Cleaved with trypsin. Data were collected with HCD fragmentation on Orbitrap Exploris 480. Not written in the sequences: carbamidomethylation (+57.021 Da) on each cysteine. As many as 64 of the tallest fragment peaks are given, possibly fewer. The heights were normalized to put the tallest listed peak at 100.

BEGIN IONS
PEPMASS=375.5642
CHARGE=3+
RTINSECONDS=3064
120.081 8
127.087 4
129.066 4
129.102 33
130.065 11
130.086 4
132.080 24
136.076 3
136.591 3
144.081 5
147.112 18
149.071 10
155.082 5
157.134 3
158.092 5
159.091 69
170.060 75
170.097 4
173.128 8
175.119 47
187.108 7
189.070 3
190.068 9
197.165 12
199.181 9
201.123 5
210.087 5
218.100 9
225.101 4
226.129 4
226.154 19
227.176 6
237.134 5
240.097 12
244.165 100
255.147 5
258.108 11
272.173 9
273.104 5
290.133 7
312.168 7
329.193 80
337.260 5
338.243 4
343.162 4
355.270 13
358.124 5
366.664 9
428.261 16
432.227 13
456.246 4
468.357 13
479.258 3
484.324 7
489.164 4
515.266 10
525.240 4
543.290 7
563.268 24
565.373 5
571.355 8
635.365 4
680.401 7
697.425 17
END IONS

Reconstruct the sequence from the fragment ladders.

Precursor: m/z 375.5642; charge: 3+; neutral mass: 1123.671 Da.

In the y series, reading runs from the C-terminus and begins at water plus a proton (19.018):
y1 175.119: +156.101 = R
y2 272.173: +97.054 = P
y3 329.193: +57.020 = G
y4 428.261: +99.068 = V
y5 543.290: +115.029 = D
Taking the last y ion from MH+ leaves 581.39 = unidentified residues

Take a proton (1.007) as the start and read the b series from the N-terminus:
b(n) 355.270: +354.263 = unidentified residues
b(n) 468.357: +113.087 = L/I
b(n) 697.425: +229.068 = perhaps D + N (order unknown)

From b 468.357, y 543.290 and the neutral mass: 114.04 = N

Putting the steps together: <gap 354.263>LNDVGPR. This is not a full sequence. I and L are not distinguished.

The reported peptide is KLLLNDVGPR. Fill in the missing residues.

The gap of 354.263 is KLL, calculated 354.263.
Total: 1123.671 Da calculated, 1123.671 Da from the precursor.

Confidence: secure, 99%
Identified fragments: 175.119 is y(1)+; 272.173 is y(2)+; 136.591 is y(2)++; 329.193 is y(3)+; 428.261 is y(4)+; 543.290 is y(5)+; 355.270 is b(3)+; 468.357 is b(4)+; 697.425 is b(6)+; 158.092 is y(1)-NH3+; 255.147 is y(2)-NH3+; 312.168 is y(3)-NH3+; 337.260 is b(3)-H2O+; 338.243 is b(3)-NH3+; 565.373 is b(5)-NH3+; 680.401 is b(6)-NH3+; 343.162 is int LND; 456.246 is int LLND